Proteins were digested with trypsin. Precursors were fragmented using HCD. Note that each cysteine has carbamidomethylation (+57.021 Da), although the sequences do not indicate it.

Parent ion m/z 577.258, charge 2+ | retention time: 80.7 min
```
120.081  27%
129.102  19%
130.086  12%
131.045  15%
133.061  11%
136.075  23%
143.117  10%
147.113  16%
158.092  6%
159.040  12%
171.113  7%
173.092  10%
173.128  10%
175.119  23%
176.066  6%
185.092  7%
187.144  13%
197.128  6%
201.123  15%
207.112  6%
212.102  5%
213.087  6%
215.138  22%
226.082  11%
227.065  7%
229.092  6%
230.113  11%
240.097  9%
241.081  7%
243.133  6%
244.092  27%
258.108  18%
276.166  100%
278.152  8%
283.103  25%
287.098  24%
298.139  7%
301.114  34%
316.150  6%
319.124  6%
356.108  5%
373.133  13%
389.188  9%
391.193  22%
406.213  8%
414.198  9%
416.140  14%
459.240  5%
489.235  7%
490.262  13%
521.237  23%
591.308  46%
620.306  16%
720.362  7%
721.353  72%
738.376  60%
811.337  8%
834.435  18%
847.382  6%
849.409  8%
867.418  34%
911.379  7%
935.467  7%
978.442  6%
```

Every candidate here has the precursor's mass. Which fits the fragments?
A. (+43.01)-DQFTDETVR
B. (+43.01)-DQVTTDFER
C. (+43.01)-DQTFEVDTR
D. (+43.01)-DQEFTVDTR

Pick D, (+43.01)-DQEFTVDTR.

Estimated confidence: 99%
Ion assignments: 175.12 y1+ | 276.17 y2+ | 391.19 y3+ | 490.26 y4+ | 591.31 y5+ | 738.38 y6+ | 867.42 y7+ | 159.04 b1+ | 287.10 b2+ | 416.14 b3+ | 158.09 y1-NH3+ | 720.36 y6-H2O+ | 721.35 y6-NH3+ | 849.41 y7-H2O+ | 978.44 y8-NH3+ | 489.24 y8-H2O++ | 131.05 a1+ | 173.13 internal TV-CO | 201.12 internal TV | 230.11 internal QE-CO | 240.10 internal QE-H2O | 258.11 internal QE | 298.14 internal TVD-H2O | 316.15 internal TVD | 120.08 immonium F